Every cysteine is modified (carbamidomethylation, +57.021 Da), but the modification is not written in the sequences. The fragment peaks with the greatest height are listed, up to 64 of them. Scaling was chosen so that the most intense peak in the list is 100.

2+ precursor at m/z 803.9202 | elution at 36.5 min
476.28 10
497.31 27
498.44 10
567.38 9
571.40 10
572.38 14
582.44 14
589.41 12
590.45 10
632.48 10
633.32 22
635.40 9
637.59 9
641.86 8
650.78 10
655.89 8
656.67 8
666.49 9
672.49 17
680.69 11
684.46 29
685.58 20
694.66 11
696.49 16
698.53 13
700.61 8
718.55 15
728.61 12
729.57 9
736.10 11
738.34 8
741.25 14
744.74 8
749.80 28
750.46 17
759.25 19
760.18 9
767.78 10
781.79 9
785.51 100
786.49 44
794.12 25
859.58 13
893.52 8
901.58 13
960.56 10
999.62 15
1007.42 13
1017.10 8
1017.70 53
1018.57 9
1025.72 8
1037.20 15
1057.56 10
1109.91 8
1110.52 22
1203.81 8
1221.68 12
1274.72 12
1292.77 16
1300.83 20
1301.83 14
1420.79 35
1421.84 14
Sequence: FIETVGTYNPVAKPA - secure
Modified residues: none
Calculated monoisotopic mass: 1605.8403 Da
Explained intensity: 24%
Cleavages seen: 8 of 14
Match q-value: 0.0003
Protein: Small ribosomal subunit protein bS16 (rpsP, P21474)
Residues: 33-47
Protein's organism: Bacillus subtilis
Specificity: one end was not made by the enzyme
Stretches of unproven order: F1-V5, P10-V11, P14-A15
Assigned peaks:
ion	m/z
b5-18	572.38
y6	582.44
y7	696.49
y8	859.58
b8-18	893.52
y9	960.56
y10-18	999.62
y10	1017.70
y10 13C	1018.57
b11	1221.68
b12-18	1274.72
b12	1292.77
b13	1420.79
b13 13C	1421.84

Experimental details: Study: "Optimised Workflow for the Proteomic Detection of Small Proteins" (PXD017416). Sample from Bacillus subtilis subsp. subtilis str. 168. Conditions of this sample: strain: 168 trp+; material: cells (intracellular proteins); extract: Arg-C digest; method: LTQ Orbitrap Elite, CID. For these spectra the fragmentation method was CID. The fragment scans are low resolution (about ±0.5 m/z).